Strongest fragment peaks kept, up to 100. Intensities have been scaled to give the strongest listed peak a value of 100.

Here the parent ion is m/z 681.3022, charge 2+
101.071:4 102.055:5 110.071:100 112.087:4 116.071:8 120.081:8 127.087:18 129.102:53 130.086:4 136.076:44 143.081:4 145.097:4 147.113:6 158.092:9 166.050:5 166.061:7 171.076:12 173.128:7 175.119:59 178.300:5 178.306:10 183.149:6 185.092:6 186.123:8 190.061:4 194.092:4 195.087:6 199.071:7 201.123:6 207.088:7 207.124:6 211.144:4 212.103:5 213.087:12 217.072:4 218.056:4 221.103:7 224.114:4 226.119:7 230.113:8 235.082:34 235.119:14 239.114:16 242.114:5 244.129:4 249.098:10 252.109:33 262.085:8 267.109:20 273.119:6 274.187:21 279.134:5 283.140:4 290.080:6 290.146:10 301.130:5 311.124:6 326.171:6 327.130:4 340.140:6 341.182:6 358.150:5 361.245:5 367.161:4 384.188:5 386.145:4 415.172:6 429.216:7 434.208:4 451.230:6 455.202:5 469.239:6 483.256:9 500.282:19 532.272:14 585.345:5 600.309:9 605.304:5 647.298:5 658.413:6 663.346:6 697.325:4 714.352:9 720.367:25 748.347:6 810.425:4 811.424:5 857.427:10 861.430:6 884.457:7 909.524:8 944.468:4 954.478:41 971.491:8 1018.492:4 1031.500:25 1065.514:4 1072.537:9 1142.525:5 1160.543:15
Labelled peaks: [(175.119, "y(1)"), (290.146, "y(2)"), (532.272, "y(4)"), (647.298, "y(5)"), (748.347, "y(6)"), (861.430, "y(7)"), (267.109, "b(2)"), (158.092, "y(1)-NH3"), (273.119, "y(2)-NH3"), (944.468, "y(8)-CH4SO"), (1031.500, "y(9)-CH4SO"), (1160.543, "y(10)-CH4SO"), (249.098, "b(2)-H2O"), (239.114, "a(2)"), (102.055, "Imm-E"), (110.071, "Imm-H"), (112.087, "Imm-R-NH3")]
Peptide call: HESM[+15.9949]LTDLEDR
Confidence: confident
PTMs: oxidation on M4
Precursor mass error: -2.2 ppm
Backbone bonds with an ion: 7 of 10
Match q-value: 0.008
From protein: Myosin motor domain-containing protein (O3P69_018921, A0AAW0SHC1)
Residues: 692-702
Taxon: Scylla paramamosain
Precursor neutral mass: 1360.590 Da
Residues whose order the peaks leave open: H1-E2, S3-M4, L8-E9

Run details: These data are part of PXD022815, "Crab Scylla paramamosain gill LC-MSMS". Sample from Scylla paramamosain. Proteins were proteolysed with trypsin. Instrument: Orbitrap Fusion Lumos (fragmentation by HCD).